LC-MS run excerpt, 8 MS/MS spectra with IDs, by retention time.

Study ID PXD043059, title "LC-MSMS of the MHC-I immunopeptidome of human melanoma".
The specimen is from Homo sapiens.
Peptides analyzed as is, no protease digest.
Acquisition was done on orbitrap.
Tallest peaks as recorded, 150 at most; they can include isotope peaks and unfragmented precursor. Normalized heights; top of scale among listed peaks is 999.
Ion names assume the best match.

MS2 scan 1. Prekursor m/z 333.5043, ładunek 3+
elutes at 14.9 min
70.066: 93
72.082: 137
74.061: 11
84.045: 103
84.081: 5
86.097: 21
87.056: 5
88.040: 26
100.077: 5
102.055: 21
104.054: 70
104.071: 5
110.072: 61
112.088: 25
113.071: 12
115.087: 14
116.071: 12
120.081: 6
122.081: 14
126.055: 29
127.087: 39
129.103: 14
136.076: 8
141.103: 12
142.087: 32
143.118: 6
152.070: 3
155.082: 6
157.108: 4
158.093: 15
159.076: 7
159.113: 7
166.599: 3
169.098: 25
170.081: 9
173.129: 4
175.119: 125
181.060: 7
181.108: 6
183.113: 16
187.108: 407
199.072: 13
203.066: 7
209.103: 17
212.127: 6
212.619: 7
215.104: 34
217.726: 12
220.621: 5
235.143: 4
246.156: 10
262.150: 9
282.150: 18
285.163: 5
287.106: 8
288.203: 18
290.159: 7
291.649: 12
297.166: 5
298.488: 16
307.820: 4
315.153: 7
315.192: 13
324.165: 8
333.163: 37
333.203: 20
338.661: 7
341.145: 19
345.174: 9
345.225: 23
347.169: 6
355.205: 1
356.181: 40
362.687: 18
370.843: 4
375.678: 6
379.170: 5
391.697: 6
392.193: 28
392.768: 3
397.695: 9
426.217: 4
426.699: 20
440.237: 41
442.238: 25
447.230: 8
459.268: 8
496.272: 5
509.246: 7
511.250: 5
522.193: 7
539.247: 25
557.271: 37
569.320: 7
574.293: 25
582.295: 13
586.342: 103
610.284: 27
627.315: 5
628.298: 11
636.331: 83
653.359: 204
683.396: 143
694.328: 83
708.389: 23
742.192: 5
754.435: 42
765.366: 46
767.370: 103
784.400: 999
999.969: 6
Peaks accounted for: y1 = 175.119 | y2 = 246.156 | y4 = 440.237 | y4 2+ = 220.621 | y6 = 653.359 | y7 = 784.400 | y8 2+ = 442.238 | b2 = 215.104 | y1-H2O = 157.108 | y1-NH3 = 158.093 | y5-NH3 2+ = 290.159 | y6-NH3 = 636.331 | y7-NH3 = 767.370 | a1 = 88.040 | a2 = 187.108 | int(HA-CO) = 181.108 | int(HA) = 209.103 | Imm-V = 72.082 | Imm-M = 104.054 | Imm-H = 110.072 | Imm-R-NH3 = 112.088
Peptide candidates:
#1 DVMGRGHAR [almost certain]
Modified residues: none
Theoretical neutral mass: 997.4876 Da
Neutral mass: 997.491 Da

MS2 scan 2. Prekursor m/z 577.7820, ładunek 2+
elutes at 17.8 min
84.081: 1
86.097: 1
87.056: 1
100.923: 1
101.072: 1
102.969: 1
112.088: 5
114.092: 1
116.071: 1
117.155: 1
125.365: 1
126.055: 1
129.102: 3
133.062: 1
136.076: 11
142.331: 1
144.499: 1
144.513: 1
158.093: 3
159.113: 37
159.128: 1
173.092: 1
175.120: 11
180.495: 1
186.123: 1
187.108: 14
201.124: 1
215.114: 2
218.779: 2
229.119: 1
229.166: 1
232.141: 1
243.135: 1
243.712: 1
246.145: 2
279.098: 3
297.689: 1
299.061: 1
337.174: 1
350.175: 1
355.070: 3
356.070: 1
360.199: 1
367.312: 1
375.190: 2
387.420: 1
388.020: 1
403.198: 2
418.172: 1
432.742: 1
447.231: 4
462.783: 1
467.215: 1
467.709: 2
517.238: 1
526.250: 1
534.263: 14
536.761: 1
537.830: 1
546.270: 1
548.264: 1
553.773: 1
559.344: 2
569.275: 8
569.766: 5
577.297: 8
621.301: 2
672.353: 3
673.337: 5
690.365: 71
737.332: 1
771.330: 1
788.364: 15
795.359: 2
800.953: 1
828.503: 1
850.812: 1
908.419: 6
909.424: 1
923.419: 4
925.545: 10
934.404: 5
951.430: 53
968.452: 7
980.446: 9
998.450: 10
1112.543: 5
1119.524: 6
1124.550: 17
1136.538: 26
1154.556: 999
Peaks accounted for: y1 = 175.120 | y2 = 232.141 | y3 = 360.199 | y4 = 447.231 | y5 = 534.263 | y6 = 690.365 | y7 2+ = 403.198 | y8 = 968.452 | b2 = 187.108 | b3 = 350.175 | b5 = 621.301 | b7 = 795.359 | b8 = 923.419 | b9 = 980.446 | y1-NH3 = 158.093 | y2-NH3 = 215.114 | y5-NH3 = 517.238 | y6-H2O = 672.353 | y6-NH3 = 673.337 | y6-NH3 2+ = 337.174 | y7-NH3 = 788.364 | y8-NH3 = 951.430 | a2 = 159.113 | parent-NH3 2+ = 569.275 | parent = 1154.556 | Imm-Q = 101.072 | Imm-R-NH3 = 112.088 | Imm-Y = 136.076
Peptide candidates:
#1 SVYDRSSQGR [highly likely]
Modified residues: none
Theoretical neutral mass: 1153.5476 Da
Neutral mass: 1153.549 Da

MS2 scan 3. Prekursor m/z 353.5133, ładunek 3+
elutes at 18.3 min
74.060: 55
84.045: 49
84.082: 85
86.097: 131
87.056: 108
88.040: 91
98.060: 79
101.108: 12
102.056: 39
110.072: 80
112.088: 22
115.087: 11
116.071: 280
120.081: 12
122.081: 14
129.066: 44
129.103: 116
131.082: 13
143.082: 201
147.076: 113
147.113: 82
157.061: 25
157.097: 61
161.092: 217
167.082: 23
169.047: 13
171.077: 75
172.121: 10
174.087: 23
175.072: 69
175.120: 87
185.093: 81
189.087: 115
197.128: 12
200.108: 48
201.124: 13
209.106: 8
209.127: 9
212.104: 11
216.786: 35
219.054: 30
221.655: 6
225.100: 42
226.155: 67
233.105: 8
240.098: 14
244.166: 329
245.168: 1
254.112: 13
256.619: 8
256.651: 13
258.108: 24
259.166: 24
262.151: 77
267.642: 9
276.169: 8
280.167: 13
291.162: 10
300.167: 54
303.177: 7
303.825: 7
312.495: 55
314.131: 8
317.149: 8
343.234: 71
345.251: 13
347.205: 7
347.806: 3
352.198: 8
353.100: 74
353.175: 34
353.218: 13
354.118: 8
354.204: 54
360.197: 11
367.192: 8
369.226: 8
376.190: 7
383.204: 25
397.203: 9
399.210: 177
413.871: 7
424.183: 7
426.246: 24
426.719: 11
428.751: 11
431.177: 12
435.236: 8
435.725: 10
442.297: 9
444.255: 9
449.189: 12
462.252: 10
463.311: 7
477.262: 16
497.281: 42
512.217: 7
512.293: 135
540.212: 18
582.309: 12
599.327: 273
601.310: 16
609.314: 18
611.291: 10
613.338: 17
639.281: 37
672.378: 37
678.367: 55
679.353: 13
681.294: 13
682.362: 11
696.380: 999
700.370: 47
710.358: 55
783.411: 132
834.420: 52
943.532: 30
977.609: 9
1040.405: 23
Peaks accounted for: y1 = 175.120 | y2 = 262.151 | y3 = 399.210 | y3 2+ = 200.108 | y4 = 512.293 | y4 2+ = 256.651 | y5 = 599.327 | y5 2+ = 300.167 | y6 = 696.380 | y7 = 783.411 | y8 2+ = 435.725 | b2 = 189.087 | y5-H2O 2+ = 291.162 | y6-H2O = 678.367 | y6-NH3 = 679.353 | y7-H2O 2+ = 383.204 | y8-H2O 2+ = 426.719 | b2-H2O = 171.077 | b3-H2O = 258.108 | a2 = 161.092 | int(SS-CO) = 147.076 | int(SS-H2O) = 157.061 | int(SP-CO) = 157.097 | int(SP-H2O) = 167.082 | int(SS) = 175.072 | int(SP) = 185.093 | int(SL) = 201.124 | int(HS) = 225.100 | int(PSLH) = 435.236 | Imm-T = 74.060 | Imm-L/I = 86.097 | Imm-H = 110.072 | Imm-R-NH3 = 112.088
Peptide candidates:
#1 STSSPSLHSR [almost certain]
Modified residues: none
Theoretical neutral mass: 1057.5152 Da
Neutral mass: 1057.518 Da

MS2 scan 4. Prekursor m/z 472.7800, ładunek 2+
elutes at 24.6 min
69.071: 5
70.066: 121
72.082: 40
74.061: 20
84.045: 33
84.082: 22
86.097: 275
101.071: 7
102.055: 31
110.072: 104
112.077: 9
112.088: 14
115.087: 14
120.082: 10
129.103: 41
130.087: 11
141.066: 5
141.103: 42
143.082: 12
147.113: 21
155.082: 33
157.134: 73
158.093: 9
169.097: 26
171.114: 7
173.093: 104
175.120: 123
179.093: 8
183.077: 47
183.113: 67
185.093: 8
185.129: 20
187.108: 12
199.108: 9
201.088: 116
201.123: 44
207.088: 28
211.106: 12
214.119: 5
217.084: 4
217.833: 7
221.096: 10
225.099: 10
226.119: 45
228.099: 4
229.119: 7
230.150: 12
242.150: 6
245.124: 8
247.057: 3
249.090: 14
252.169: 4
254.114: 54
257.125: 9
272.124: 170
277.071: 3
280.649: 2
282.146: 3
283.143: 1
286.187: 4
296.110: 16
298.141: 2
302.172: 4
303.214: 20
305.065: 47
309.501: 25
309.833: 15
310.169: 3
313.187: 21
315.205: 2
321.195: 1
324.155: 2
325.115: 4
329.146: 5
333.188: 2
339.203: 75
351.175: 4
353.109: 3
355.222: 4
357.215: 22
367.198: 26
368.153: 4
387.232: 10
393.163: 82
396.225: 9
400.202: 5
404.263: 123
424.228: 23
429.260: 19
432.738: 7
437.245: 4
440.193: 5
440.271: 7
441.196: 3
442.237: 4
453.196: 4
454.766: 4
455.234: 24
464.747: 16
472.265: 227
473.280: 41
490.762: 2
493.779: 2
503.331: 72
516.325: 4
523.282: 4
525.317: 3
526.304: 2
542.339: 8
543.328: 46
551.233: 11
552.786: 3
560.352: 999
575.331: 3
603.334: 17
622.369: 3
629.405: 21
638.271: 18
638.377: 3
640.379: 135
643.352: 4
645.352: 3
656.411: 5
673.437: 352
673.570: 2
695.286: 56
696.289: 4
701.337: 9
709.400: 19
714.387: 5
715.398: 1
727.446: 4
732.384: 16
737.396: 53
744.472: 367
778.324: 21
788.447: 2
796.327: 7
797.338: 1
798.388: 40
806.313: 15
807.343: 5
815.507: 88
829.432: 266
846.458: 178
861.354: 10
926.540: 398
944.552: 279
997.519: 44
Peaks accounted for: y1 = 175.120 | y2 = 303.214 | y3 = 404.263 | y4 = 503.331 | y4 2+ = 252.169 | y5 = 560.352 | y6 = 673.437 | y7 = 744.472 | y8 = 815.507 | b2 = 201.088 | b3 = 272.124 | y1-NH3 = 158.093 | y2-NH3 = 286.187 | y3-NH3 = 387.232 | y5-H2O = 542.339 | y5-NH3 = 543.328 | y6-NH3 = 656.411 | y7-NH3 = 727.446 | b2-H2O = 183.077 | b3-H2O = 254.114 | b4-H2O = 367.198 | a1 = 102.055 | a2 = 173.093 | parent = 944.552 | int(AA-CO) = 115.087 | int(AA) = 143.082 | int(AI-CO) = 157.134 | int(IG) = 171.114 | int(VT-H2O) = 183.113 | int(AI) = 185.129 | int(VT) = 201.123 | int(TK) = 230.150 | int(AIG) = 242.150 | int(AAIG) = 313.187 | Imm-V = 72.082 | Imm-T = 74.061 | Imm-E-H2O = 84.045 | Imm-K-NH3 = 84.082 | Imm-L/I = 86.097 | Imm-R-NH3 = 112.088
Peptide candidates:
#1 EAAIGVTKR [almost certain]
Modified residues: none
Theoretical neutral mass: 943.5451 Da
Neutral mass: 943.545 Da

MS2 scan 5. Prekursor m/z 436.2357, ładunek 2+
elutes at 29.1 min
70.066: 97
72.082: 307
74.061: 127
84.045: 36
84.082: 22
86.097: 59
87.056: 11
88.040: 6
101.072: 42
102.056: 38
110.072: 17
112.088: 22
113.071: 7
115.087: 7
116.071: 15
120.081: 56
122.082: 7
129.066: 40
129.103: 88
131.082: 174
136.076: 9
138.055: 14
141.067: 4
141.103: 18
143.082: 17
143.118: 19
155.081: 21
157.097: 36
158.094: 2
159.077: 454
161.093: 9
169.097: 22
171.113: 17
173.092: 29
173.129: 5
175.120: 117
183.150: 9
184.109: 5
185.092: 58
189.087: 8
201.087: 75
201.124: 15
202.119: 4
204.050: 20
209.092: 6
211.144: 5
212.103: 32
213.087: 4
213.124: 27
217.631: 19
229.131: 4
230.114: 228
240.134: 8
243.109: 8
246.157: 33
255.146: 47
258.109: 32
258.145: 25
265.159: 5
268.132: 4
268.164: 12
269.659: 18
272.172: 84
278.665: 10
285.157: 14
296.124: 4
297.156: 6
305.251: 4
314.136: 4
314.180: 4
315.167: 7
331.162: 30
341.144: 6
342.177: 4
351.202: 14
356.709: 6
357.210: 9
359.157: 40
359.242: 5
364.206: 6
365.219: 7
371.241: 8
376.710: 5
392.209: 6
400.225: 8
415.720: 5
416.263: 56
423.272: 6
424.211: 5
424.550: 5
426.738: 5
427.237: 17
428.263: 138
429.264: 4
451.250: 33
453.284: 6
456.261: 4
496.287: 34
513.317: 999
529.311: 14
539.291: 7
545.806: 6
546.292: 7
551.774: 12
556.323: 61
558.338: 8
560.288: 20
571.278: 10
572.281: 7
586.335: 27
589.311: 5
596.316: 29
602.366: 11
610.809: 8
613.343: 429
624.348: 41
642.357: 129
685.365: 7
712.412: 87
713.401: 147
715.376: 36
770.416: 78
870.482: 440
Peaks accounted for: y1 = 175.120 | y2 = 246.157 | y3 = 359.242 | y4 = 416.263 | y5 = 513.317 | y6 = 642.357 | y7 = 713.401 | y8 = 770.416 | b2 = 159.077 | b3 = 230.114 | b4 = 359.157 | y1-NH3 = 158.094 | y2-NH3 = 229.131 | y5-NH3 = 496.287 | y6-H2O = 624.348 | y8-H2O 2+ = 376.710 | b2-H2O = 141.067 | b3-H2O = 212.103 | b4-H2O = 341.144 | a1 = 74.061 | a2 = 131.082 | a3 = 202.119 | a4 = 331.162 | int(GA-CO) = 101.072 | int(GA) = 129.066 | int(GL-CO) = 143.118 | int(PG) = 155.081 | int(GL) = 171.113 | int(AE-CO) = 173.092 | int(AE) = 201.087 | int(GAE) = 258.109 | int(PGL) = 268.164 | Imm-P = 70.066 | Imm-E-H2O = 84.045 | Imm-L/I = 86.097 | Imm-E = 102.056 | Imm-R-NH3 = 112.088
Peptide candidates:
#1 TGAEPGLAR [almost certain]
Modified residues: none
Theoretical neutral mass: 870.4559 Da
Neutral mass: 870.457 Da

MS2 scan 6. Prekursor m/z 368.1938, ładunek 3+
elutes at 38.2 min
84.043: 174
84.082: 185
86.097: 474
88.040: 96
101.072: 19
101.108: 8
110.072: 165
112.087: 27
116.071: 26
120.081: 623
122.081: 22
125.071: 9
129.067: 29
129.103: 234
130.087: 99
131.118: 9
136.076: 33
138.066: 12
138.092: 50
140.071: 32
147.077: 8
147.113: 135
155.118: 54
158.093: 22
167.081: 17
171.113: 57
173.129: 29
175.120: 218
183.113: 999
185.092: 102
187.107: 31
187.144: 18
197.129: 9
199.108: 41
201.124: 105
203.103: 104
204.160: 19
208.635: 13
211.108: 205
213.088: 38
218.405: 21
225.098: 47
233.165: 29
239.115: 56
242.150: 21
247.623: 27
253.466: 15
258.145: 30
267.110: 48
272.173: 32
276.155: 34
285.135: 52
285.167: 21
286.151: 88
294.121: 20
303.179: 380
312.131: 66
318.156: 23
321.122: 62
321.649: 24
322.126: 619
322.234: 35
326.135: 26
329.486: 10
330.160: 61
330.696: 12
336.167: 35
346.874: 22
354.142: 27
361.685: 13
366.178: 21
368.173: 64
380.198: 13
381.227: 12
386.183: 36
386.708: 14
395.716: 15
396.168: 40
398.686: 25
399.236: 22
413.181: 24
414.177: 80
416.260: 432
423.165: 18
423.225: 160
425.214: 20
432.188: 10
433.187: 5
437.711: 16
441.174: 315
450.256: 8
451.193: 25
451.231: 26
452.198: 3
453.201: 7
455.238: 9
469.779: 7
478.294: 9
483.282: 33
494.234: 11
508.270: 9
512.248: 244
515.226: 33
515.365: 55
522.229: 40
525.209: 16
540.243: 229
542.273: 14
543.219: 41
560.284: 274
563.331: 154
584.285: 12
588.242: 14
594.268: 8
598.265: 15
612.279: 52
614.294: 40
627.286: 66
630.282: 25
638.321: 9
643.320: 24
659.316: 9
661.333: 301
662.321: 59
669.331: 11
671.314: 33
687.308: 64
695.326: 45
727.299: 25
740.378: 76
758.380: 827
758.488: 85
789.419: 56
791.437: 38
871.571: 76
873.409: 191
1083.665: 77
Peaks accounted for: y1 = 175.120 | y2 = 303.179 | y3 = 416.260 | y3 2+ = 208.635 | y4 = 563.331 | y6 = 791.437 | y8 2+ = 508.270 | b3 = 312.131 | b4 = 441.174 | b5 = 540.243 | b6 = 687.308 | y1-NH3 = 158.093 | y2-H2O = 285.167 | y2-NH3 = 286.151 | y3-NH3 = 399.236 | b3-H2O = 294.121 | b4-H2O = 423.165 | b5-H2O = 522.229 | a2 = 147.077 | a4 = 413.181 | a5 = 512.248 | a6 = 659.316 | int(SHE) = 354.142 | int(HEV) = 366.178 | Imm-E-H2O = 84.043 | Imm-L/I = 86.097 | Imm-Q = 101.072 | Imm-H = 110.072 | Imm-R-NH3 = 112.087 | Imm-F = 120.081
Peptide candidates:
#1 SSHEVFLQR [almost certain]
Modified residues: none
Theoretical neutral mass: 1101.5567 Da
Neutral mass: 1101.560 Da
Probably mixed in: EVDPTHFEK (3+), giving y1 = 147.113 | y2 = 276.155 | y3 = 423.225 | y4 = 560.284 | y5 = 661.333 | y6 = 758.380 | y7 = 873.409

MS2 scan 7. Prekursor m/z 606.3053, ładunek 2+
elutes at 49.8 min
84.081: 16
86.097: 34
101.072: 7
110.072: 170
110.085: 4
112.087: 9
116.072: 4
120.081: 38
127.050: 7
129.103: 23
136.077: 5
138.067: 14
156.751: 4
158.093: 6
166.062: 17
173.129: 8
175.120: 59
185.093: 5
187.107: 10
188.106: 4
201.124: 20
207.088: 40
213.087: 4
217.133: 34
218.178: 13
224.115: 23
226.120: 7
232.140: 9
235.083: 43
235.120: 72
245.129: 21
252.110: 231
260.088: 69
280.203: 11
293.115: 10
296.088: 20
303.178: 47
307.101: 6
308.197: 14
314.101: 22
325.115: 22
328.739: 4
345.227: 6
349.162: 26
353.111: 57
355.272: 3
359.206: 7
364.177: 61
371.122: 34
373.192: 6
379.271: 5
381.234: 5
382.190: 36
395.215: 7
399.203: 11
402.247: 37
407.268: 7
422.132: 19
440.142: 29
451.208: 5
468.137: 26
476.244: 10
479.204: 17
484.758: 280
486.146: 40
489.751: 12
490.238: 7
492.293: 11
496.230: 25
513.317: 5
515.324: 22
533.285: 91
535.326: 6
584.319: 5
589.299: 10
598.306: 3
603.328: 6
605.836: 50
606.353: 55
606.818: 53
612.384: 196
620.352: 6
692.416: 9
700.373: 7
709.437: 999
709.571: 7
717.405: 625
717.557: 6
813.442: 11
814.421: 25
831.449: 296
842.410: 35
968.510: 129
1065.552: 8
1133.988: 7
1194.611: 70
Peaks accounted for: y1 = 175.120 | y2 = 303.178 | y3 = 402.247 | y4 = 515.324 | y5 = 612.384 | y6 = 709.437 | y9 = 968.510 | y9 2+ = 484.758 | y1-NH3 = 158.093 | y6-NH3 = 692.416 | y9-NH3 2+ = 476.244 | b3-NH3 = 314.101 | b4-NH3 = 371.122 | b5-NH3 = 486.146 | a1 = 101.072 | int(DP-CO) = 185.093 | int(DP) = 213.087 | int(DSG) = 260.088 | int(PPL) = 308.197 | int(PPLV) = 407.268 | int(PPLVQ) = 535.326 | Imm-L/I = 86.097 | Imm-R-NH3 = 112.087
Peptide candidates:
#1 QDSGDPPLVQR [almost certain]
Modified residues: none
Theoretical neutral mass: 1210.5942 Da
Neutral mass: 1210.596 Da
Probably mixed in: FPHNPQFIGR (2+), giving y2 = 232.140 | b2 = 245.129 | y3 = 345.227 | b3 = 382.190 | y4 = 492.293 | b4 = 496.230 | y5 = 620.352 | y6 = 717.405 | y7 = 831.449

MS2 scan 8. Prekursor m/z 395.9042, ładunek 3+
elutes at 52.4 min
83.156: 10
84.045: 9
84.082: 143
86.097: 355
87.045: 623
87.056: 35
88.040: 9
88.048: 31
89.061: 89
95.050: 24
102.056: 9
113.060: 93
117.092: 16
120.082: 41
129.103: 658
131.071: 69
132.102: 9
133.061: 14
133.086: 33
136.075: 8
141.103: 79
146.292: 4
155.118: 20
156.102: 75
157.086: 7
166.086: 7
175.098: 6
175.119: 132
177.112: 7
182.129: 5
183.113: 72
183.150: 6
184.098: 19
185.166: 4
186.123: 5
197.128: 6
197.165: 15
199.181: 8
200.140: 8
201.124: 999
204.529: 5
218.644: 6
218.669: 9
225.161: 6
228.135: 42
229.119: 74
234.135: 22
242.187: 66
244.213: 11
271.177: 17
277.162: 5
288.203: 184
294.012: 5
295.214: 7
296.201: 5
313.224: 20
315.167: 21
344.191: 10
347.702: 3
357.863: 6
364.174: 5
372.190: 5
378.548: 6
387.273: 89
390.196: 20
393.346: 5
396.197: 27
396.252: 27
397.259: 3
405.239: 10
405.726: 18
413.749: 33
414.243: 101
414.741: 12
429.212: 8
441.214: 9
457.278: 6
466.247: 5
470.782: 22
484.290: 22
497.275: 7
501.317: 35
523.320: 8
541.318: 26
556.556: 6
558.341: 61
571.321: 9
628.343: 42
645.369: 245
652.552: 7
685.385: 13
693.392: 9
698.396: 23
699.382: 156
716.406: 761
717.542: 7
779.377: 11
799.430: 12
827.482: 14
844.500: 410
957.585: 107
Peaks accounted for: y1 = 175.119 | y2 = 288.203 | y3 = 387.273 | y4 = 501.317 | y5 = 558.341 | y6 = 645.369 | y7 = 716.406 | y8 = 844.500 | y9 = 957.585 | b2 = 229.119 | b7 = 685.385 | b8 = 799.430 | y2-NH3 = 271.177 | y4-NH3 = 484.290 | y6-NH3 = 628.343 | y7-H2O = 698.396 | y7-NH3 = 699.382 | y8-NH3 = 827.482 | y8-H2O 2+ = 413.749 | y8-NH3 2+ = 414.243 | y9-NH3 2+ = 470.782 | b5-H2O = 523.320 | a1 = 88.040 | a2 = 201.124 | int(KA) = 200.140 | int(IK) = 242.187 | int(IKA) = 313.224 | int(KASG) = 344.191 | Imm-K-NH3 = 84.082 | Imm-L/I = 86.097 | Imm-N = 87.056 | y8-NH3 2+ 13C = 414.741
Peptide candidates:
#1 DIIKASGNVLR [almost certain]
Modified residues: none
Theoretical neutral mass: 1184.6877 Da
Neutral mass: 1184.691 Da